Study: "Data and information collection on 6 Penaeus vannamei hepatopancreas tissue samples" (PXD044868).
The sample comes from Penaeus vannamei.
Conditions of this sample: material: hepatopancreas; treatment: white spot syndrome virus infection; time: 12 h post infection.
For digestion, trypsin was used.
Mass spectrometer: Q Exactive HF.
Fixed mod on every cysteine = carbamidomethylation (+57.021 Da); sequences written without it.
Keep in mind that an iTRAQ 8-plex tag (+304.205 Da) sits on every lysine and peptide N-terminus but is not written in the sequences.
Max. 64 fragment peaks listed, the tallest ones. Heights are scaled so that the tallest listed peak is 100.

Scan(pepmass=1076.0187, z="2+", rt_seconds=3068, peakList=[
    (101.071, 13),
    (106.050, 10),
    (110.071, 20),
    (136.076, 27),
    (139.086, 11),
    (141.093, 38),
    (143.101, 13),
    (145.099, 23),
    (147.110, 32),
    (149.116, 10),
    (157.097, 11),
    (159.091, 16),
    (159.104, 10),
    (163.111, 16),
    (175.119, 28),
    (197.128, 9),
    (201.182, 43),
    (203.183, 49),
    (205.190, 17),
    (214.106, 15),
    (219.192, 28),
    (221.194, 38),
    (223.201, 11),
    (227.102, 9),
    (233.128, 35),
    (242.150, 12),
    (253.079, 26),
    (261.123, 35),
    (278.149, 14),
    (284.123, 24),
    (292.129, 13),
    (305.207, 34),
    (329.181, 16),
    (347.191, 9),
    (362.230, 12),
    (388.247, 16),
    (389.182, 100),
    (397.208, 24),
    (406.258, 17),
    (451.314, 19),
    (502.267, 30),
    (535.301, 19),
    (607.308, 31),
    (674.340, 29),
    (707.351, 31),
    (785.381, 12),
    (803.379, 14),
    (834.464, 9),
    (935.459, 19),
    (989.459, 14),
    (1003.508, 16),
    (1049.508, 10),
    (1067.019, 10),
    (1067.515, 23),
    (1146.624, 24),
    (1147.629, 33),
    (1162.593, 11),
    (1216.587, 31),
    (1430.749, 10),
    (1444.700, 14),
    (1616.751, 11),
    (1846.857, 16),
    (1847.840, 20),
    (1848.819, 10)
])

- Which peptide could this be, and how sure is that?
  TEGDLDNLWEANWQR
Confidence in the match: 99%

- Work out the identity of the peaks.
  - 101.071: imm Q
- 159.091: imm W
- 175.119: y1
- 406.258: b1
- 535.301: b2
- 674.340: y5
- 707.351: b4
- 803.379: y6
- 935.459: b6
- 989.459: y7
- 1049.508: b7
- 1067.019: p-18^2+
- 1067.515: p-17^2+
- 1162.593: b8
- 1216.587: y9
- 1444.700: y11
- 1616.751: y13

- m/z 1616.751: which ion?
  m/z 1616.751, ion y13, the last 13 residues (GDLDNLWEANWQR), charge 1+.